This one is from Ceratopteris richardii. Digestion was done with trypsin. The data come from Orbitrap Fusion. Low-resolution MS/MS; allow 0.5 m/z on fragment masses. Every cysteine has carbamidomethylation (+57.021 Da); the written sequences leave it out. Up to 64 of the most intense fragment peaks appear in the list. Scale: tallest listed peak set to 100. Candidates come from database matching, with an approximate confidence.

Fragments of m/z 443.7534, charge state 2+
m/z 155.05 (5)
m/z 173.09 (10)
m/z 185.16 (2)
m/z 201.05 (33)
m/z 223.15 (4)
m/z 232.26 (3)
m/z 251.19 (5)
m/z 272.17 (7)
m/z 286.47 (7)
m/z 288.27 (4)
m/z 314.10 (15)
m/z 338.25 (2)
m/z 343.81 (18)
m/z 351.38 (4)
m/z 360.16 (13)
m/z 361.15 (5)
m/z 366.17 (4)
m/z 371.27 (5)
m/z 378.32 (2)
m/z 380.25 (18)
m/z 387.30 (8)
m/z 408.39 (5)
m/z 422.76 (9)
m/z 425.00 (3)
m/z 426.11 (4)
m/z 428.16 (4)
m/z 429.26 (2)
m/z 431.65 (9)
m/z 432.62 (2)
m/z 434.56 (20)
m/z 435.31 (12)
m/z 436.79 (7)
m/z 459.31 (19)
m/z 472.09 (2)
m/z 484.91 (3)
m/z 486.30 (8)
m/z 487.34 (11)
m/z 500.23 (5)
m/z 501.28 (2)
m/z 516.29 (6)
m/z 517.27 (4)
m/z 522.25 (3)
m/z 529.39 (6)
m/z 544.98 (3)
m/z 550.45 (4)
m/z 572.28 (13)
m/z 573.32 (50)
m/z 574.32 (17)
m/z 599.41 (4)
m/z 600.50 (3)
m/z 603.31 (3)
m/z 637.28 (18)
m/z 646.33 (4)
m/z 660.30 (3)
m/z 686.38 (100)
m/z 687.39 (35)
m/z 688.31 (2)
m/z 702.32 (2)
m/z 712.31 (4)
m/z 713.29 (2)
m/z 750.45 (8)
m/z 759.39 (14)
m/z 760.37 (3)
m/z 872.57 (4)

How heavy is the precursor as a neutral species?
Using (m/z − 1.00728) × 2, the mass is 885.492 Da.

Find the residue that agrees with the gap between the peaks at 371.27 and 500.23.
The match is glutamate (E): gap 128.96, residue mass 129.04.

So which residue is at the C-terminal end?
R, arginine.

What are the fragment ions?
m/z 288.27: y2
m/z 387.30: y3
m/z 516.29: y4
m/z 573.32: y5
m/z 686.38: y6
m/z 343.81: y6++
m/z 201.05: b2
m/z 314.10: b3
m/z 371.27: b4
m/z 500.23: b5
m/z 599.41: b6
m/z 712.31: b7
m/z 173.09: a2
m/z 434.56: precursor-H2O++
m/z 574.32: y5 iso1
m/z 687.39: y6 iso1
m/z 713.29: b7 iso1

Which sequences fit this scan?
AELGEVLR (prob. 0.99)

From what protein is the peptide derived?
Uncharacterized protein (KP509_22G046700, A0A8T2S7F2), residues 347 to 354.

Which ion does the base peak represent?
It is y6 at m/z 686.38: the last 6 residues (LGEVLR), charge 1+.